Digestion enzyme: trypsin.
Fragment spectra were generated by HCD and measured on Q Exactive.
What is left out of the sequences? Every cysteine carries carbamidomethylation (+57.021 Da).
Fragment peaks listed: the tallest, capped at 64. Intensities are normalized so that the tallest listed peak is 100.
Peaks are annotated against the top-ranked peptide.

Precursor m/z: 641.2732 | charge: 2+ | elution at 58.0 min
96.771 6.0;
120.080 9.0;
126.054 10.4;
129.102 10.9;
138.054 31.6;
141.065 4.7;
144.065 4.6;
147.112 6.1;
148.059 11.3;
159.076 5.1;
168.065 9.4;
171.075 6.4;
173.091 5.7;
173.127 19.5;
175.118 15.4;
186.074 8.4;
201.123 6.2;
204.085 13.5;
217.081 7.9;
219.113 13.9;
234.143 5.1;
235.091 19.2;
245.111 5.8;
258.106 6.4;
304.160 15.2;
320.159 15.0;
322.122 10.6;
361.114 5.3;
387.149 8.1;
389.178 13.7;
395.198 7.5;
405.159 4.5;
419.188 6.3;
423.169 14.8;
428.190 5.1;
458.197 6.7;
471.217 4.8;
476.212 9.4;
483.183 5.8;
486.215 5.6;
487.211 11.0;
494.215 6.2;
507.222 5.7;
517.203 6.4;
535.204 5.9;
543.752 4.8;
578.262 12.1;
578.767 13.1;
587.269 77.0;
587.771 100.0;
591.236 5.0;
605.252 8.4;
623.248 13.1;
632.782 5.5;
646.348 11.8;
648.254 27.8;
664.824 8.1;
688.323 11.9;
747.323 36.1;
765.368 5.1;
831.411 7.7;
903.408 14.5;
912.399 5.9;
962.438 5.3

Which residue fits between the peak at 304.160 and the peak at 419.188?
Observed difference: 115.028. Matching residue: aspartate (D). Residue mass: 115.027.

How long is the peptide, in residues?
Residue count: 13.

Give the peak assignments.
175.118 y1 | 304.160 y2 | 361.114 b4-H2O | 419.188 y3 | 471.217 b6-CH4SO | 517.203 b6-H2O | 591.236 y5 | 648.254 y6 | 747.323 y7 | 903.408 y9

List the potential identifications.
SGSM(+15.99)GVVGGN(+0.98)DER, probability 95%

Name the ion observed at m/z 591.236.
mz=591.236; ion=y5; description=the last 5 residues (GNDER), charge 1+